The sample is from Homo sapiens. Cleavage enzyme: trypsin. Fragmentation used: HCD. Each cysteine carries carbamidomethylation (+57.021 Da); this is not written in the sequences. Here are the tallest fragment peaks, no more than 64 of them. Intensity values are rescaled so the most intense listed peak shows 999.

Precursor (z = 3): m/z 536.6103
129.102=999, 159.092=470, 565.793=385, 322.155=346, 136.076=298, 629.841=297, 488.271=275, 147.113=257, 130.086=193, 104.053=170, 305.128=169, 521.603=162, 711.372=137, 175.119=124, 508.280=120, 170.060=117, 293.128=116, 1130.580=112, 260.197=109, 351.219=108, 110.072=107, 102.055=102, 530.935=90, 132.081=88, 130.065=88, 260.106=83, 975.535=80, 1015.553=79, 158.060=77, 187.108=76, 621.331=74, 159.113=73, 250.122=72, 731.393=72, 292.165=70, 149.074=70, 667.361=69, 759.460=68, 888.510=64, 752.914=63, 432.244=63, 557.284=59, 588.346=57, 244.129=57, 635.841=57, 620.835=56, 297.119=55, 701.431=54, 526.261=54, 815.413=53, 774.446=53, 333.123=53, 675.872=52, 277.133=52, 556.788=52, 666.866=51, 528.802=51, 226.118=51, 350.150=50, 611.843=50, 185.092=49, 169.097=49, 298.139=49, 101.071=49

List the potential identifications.
WYKN(deam)GQEIRPSTK [0.99]

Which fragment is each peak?
147.113 y1
432.244 y4
588.346 y5
701.431 y6
351.219 y6²⁺
1015.553 y9
508.280 y9²⁺
1130.580 y10
565.793 y10²⁺
629.841 y11²⁺
711.372 y12²⁺
350.150 b2
129.102 y1-H2O
130.086 y1-NH3
556.788 y10-H2O²⁺
557.284 y10-NH3²⁺
620.835 y11-H2O²⁺
621.331 y11-NH3²⁺
322.155 a2
530.935 precursor-NH3³⁺
185.092 int. PS
244.129 int. KN(deam)
292.165 int. YK
101.071 immonium Q
102.055 immonium E
136.076 immonium Y
159.092 immonium W

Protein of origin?
Myosin-binding protein C, slow-type (MYBPC1, Q00872), residues 285 to 297.